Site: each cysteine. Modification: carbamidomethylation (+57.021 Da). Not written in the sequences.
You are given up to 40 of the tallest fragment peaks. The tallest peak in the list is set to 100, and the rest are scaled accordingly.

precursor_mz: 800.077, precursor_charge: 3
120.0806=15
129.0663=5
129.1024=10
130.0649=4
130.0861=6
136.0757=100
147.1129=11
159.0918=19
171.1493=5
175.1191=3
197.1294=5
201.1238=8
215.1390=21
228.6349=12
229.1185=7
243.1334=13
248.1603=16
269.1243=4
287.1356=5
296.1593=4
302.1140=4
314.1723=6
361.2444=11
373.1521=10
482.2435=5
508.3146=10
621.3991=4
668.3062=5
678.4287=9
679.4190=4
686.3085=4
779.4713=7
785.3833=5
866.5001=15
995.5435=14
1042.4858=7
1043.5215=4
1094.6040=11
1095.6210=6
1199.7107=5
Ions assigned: immonium F = 120.0806, internal-GA = 129.0663, y1-H2O+ = 129.1024, y1-NH3+ = 130.0861, immonium Y = 136.0757, y1+ = 147.1129, immonium W = 159.0918, internal-VE-CO = 201.1238, a2+ = 215.1390, internal-VE = 229.1185, b2+ = 243.1334, y2+ = 248.1603, b3-H2O+ = 296.1593, internal-WD = 302.1140, b3+ = 314.1723, y3+ = 361.2444, internal-AWD = 373.1521, b4-H2O+ = 482.2435, y4+ = 508.3146, y5+ = 621.3991, b6-H2O+ = 668.3062, y6+ = 678.4287, b6+ = 686.3085, y7+ = 779.4713, b7+ = 785.3833, y8+ = 866.5001, y9+ = 995.5435, b10+ = 1042.4858, y10+ = 1094.6040
Assignment: ELAWDAVGAEYVVESTGLFLTK 99%
Measured neutral mass: 2397.209 Da; Order taken from the database: E1-L2, W4-A6, G8-E10, Y11-V12

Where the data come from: Digestion enzyme: trypsin. The peptide ions were fragmented by HCD; the mass spectrometer was Q Exactive HF.